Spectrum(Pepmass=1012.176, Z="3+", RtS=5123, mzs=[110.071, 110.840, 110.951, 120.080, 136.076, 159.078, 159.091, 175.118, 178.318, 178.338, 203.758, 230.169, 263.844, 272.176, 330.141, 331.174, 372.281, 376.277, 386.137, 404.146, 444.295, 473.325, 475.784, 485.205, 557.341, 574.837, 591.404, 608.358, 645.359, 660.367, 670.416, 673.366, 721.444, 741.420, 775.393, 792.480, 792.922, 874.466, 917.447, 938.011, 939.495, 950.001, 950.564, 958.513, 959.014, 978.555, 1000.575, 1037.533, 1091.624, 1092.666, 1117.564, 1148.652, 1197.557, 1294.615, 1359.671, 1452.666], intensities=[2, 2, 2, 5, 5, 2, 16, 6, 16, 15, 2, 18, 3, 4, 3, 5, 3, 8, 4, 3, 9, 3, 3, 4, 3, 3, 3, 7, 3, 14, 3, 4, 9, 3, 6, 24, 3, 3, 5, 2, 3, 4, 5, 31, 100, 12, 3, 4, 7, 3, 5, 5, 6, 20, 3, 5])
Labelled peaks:
- imm(F), 120.080
- imm(Y), 136.076
- imm(W), 159.091
- y1, 175.118
- tag ion, 230.169
- y4, 444.295
- b8++, 574.837
- b3, 608.358
- y6, 660.367
- b4, 721.444
- y7, 775.393
- b5, 792.480
- y8, 874.466
- a6, 950.564
- b6, 978.555
- y9, 1037.533
- b7, 1091.624
- b8, 1148.652
- y10, 1197.557
- y11, 1294.615
- y13, 1452.666
Peptide call: K[+229.1629]SYLAWIGFSAEGTPC[+57.0215]YVDSEGIVR
Estimated confidence: 0.75
Also possible: [+229.1629]-KSYLAWIGFSAEGTPC[+57.0215]YVDSEGIVR (prob. 0.20)
Same sequence; the site is what is uncertain.
Protein match: WD repeat and HMG-box DNA-binding protein 1 (WDHD1, O75717) | Protein positions: 624-648 | Measured neutral mass: 3033.506 Da

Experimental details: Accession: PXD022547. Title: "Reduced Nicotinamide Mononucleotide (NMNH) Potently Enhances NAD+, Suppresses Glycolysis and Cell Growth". organism=Homo sapiens. Sample details: material: cultured cells. Digest: trypsin. Instrument = Orbitrap Fusion Lumos; fragmentation = HCD.